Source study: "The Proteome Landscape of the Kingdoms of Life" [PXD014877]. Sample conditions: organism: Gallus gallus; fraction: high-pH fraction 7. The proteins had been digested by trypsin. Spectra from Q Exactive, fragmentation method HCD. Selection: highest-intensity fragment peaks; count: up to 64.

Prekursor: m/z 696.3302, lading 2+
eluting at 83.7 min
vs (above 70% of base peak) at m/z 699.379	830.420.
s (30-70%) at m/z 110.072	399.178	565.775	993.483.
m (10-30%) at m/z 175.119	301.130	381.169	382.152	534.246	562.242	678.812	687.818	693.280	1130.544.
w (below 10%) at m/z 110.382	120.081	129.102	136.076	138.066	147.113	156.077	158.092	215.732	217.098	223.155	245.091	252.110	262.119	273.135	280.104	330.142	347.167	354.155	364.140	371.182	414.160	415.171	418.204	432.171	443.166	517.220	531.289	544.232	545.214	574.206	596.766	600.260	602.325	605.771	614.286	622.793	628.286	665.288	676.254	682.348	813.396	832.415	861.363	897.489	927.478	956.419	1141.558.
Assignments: 175.119 y1, 347.167 y3, 418.204 y4, 531.289 y5, 602.325 y6, 699.379 y7, 830.420 y8, 993.483 y9, 1130.544 y10, 565.775 y10++, 622.793 y11++, 262.119 b2, 399.178 b3, 562.242 b4, 693.280 b5, 158.092 y1-NH3, 330.142 y3-NH3, 682.348 y7-NH3, 813.396 y8-NH3, 614.286 y11-NH3++, 245.091 b2-NH3, 381.169 b3-H2O, 382.152 b3-NH3, 544.232 b4-H2O, 545.214 b4-NH3, 676.254 b5-NH3, 371.182 a3, 534.246 a4, 665.288 a5, 687.818 prec-NH3++, 252.110 NH internal, 273.135 HY-CO internal, 301.130 HY internal, 415.171 NHY internal, 432.171 HYM internal, 110.072 imm. H, 120.081 imm. F, 136.076 imm. Y
Top candidate: FNHYMPAIAGDR
Confidence: confident
Modified residues: none | Elemental formula: C62H90N18O17S | Calculated mass: 1390.6452 Da | Share of listed intensity explained: 87% | Cleavages seen: 10 of 11 | Neutral mass: 1390.646 Da | Residues the ladder does not order: G10-D11